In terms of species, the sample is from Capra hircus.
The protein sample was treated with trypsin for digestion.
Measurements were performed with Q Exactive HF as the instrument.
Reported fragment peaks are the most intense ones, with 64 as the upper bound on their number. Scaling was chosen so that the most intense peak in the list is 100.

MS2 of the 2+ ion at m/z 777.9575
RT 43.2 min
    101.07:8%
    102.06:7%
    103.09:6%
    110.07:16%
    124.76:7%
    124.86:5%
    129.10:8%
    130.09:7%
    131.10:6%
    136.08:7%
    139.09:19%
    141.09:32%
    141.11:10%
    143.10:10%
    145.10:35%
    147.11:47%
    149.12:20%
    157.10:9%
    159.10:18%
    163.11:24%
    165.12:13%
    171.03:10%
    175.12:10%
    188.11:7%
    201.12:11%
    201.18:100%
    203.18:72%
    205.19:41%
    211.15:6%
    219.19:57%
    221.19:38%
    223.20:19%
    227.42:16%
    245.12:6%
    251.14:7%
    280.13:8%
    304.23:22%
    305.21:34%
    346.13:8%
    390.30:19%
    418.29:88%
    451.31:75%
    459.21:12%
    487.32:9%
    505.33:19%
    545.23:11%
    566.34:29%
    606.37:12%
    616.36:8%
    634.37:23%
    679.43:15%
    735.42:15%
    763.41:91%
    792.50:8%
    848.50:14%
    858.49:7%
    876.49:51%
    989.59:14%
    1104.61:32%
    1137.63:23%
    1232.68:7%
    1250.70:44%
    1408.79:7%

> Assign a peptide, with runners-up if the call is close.
- (+304.21)-LSEELLDK(+304.21) (99%)

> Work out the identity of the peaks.
- 102.06: immonium E
- 346.13: int SEE
- 390.30: a1
- 418.29: b1
- 451.31: y1
- 487.32: b2-H2O
- 505.33: b2
- 566.34: y2
- 606.37: a3
- 616.36: b3-H2O
- 634.37: b3
- 679.43: y3
- 735.42: a4
- 763.41: b4
- 792.50: y4
- 848.50: a5
- 858.49: b5-H2O
- 876.49: b5
- 989.59: b6
- 1104.61: b7
- 1137.63: y7

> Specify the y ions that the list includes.
y1, y2, y3, y4 and y7.